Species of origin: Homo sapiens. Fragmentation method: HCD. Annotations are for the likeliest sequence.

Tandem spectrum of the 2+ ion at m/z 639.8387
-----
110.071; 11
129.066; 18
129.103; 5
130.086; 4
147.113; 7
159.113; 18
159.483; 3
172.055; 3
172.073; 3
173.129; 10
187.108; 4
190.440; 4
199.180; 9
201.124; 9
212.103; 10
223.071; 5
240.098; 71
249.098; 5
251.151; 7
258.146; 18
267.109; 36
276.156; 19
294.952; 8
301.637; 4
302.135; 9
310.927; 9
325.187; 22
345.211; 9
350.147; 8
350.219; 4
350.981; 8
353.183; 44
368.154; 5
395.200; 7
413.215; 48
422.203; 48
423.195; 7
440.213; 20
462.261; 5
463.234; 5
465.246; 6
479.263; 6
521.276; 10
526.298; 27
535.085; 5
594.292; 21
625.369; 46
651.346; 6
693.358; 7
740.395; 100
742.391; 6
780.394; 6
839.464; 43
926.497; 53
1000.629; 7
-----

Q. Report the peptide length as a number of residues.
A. 11 amino acid residues.

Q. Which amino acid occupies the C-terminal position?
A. Lysine (K)

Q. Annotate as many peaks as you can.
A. 147.113 y1, 276.156 y2, 413.215 y3, 526.298 y4, 625.369 y5, 740.395 y6, 839.464 y7, 926.497 y8, 240.098 b2, 353.183 b3, 440.213 b4, 129.103 y1-18, 130.086 y1-17, 258.146 y2-18, 223.071 b2-17, 422.203 b4-18, 521.276 b5-18, 212.103 a2, 325.187 a3, 159.113 internal-SV-28, 173.129 internal-LS-28, 187.108 internal-SV, 201.124 internal-LS, 249.098 internal-HE-18, 251.151 internal-LH, 267.109 internal-HE, 302.135 internal-SVD, 350.219 internal-VLH, 465.246 internal-DVLH, 479.263 internal-VLHE, 110.071 immonium H

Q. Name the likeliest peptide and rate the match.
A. [-17.0265]-QQLSVDVLHEK [very strong]

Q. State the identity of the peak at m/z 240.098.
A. The signal at m/z 240.098 is annotated b2: the first 2 residues (QQ), charge 1+.

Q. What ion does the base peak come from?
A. The signal at m/z 740.395 is annotated y6: the last 6 residues (DVLHEK), charge 1+.

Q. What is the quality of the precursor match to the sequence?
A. Calculation gives m/z 639.8381, hence an error of +1.0 ppm.